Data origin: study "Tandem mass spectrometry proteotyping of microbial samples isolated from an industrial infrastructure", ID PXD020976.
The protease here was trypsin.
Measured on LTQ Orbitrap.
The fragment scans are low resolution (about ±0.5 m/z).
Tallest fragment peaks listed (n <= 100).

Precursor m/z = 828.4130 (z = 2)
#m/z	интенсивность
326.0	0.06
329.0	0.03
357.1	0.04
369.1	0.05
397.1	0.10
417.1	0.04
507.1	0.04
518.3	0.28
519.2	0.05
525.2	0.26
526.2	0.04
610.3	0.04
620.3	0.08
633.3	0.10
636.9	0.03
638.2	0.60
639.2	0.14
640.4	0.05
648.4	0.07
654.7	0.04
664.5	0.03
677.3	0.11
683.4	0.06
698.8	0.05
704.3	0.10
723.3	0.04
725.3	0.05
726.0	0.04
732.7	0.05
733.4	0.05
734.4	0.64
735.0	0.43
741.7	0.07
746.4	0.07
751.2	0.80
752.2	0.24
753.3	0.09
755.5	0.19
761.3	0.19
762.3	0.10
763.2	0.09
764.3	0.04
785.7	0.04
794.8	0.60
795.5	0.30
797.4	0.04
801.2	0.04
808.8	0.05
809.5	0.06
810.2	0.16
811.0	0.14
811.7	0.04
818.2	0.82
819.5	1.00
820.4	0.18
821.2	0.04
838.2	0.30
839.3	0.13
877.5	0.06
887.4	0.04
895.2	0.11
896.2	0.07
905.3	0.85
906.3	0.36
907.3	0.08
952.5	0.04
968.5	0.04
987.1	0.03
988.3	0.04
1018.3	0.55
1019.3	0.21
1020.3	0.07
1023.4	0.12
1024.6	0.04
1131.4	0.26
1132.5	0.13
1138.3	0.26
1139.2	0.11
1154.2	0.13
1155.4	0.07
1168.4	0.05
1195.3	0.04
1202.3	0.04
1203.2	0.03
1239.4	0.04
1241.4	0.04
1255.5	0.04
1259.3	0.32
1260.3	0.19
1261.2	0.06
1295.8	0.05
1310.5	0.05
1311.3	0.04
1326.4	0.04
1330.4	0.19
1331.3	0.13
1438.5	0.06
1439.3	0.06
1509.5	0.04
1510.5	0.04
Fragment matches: y4 = 417.1; y5 +T = 518.3; y6 +D = 633.3; y7 +A = 704.3; y8 +G = 761.3; y9 +G = 818.2; y10 +S = 905.3; y11 +I = 1018.3; y12 +L = 1131.4; y13 +A = 1202.3; y14 +G = 1259.3; y15 +A = 1330.4; y16^2 +H = 734.4; b3 +MGH = 326.0; b4 +A = 397.1; b6 +GA = 525.2; b7 +L = 638.2; b8 +I = 751.2; b9 +S = 838.2; b10 +G = 895.2; b11 +G = 952.5; b12 +A = 1023.4; b13 +D = 1138.3; b14 +T = 1239.4; b15 +A = 1310.5; b16 +Q = 1438.5; b17 +A = 1509.5; b17^2 = 755.5; y3-NH3 = 329.0; y9-NH3 = 801.2; y10-H2O = 887.4; y14-H2O = 1241.4; b6-H2O = 507.1; b8-H2O = 733.4; a4 = 369.1; a7 = 610.3; a8 = 723.3; a9 = 810.2; precursor-H2O^2 = 819.5; y5 isotope = 519.2; b6 isotope = 526.2; b7 isotope = 639.2; b8 isotope = 752.2; y8 isotope = 762.3; b9 isotope = 839.3; b10 isotope = 896.2; y10 isotope = 906.3; y11 isotope = 1019.3; b12 isotope = 1024.6; y12 isotope = 1132.5; b13 isotope = 1139.2; y13 isotope = 1203.2; y14 isotope = 1260.3; b15 isotope = 1311.3; y15 isotope = 1331.3; b16 isotope = 1439.3; b17 isotope = 1510.5
Ranked matches: {"MGHAGALISGGADTAQAK": "near certain"}
PTMs: none | Intensity explained: 74% | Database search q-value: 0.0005 | Protein: Succinate--CoA ligase [ADP-forming] subunit alpha (sucD, A0A2N4TWI4) | Residues: 250-267 | Observed mass: 1654.811 Da | Stretches of unproven order: M1-G2